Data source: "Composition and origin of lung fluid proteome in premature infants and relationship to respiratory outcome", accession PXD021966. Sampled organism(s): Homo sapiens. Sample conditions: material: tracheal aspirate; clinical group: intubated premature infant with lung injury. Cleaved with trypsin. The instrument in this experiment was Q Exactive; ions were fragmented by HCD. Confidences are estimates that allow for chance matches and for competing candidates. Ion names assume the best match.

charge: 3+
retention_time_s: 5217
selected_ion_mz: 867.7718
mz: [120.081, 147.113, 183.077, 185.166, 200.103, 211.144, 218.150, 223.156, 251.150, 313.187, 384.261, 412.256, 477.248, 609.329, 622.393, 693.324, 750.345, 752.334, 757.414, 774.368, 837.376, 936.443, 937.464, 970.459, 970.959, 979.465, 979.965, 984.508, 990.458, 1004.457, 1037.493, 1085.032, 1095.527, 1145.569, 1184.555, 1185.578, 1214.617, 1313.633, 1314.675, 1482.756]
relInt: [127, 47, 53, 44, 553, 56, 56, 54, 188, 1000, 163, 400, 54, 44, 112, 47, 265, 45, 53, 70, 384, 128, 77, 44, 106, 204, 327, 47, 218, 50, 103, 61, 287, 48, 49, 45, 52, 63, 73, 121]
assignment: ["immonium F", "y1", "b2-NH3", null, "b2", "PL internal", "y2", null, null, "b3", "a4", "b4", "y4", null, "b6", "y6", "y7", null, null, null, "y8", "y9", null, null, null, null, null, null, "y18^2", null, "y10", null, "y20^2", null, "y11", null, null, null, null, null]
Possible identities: {"AQLVPLPPSTYVEFTVSGTDC(cam)VAK and a sodium ion in place of a proton (+21.982 Da), position not fixed by the fragments": 0.90}
Protein match: Alpha-2-HS-glycoprotein (AHSG, P02765)
Residues: 188-211
Protein's organism: Homo sapiens